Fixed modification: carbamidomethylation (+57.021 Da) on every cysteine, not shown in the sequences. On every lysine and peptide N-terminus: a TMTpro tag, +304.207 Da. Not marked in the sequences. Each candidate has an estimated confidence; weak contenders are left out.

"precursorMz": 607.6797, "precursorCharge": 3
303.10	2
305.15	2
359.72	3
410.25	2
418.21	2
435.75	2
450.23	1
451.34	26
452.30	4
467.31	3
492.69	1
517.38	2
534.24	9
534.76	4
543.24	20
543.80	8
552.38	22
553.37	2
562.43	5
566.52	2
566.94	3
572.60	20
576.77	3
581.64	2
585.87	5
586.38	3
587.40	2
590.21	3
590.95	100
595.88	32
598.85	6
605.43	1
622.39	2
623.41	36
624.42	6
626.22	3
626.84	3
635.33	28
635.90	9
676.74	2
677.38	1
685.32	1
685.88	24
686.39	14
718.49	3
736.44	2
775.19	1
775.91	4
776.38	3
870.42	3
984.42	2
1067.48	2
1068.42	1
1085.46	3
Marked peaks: 451.34 is y1, 452.30 is y1 isotope, 467.31 is y6-H2O²⁺, 534.24 is b7-H2O²⁺, 543.24 is b7²⁺, 552.38 is y2, 553.37 is y2 isotope, 590.95 is b8-H2O²⁺, 623.41 is y3, 624.42 is y3 isotope, 635.33 is b9²⁺, 685.88 is b10²⁺, 718.49 is y4-H2O, 736.44 is y4, 870.42 is b5, 984.42 is b6, 1085.46 is b7
Plausible peptides:
1) STDYVNTIATK - 0.99
Mods: only the fixed ones | Monoisotopic mass: 1820.0177 Da | Error: -0.2 ppm | Cleavages seen: 6 of 10 | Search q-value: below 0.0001 | Observed mass: 1820.017 Da | Order not shown by the fragments: S1-V5

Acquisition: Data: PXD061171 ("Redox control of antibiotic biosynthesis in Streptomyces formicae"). In terms of species, the sample is from Streptomyces formicae. The sample: material: whole-cell biomass; medium: SFM agar; time: 5 days growth. Enzyme: trypsin. Fragmentation was carried out by CID, with Orbitrap Eclipse as the instrument. Fragment tolerance: 0.5 m/z.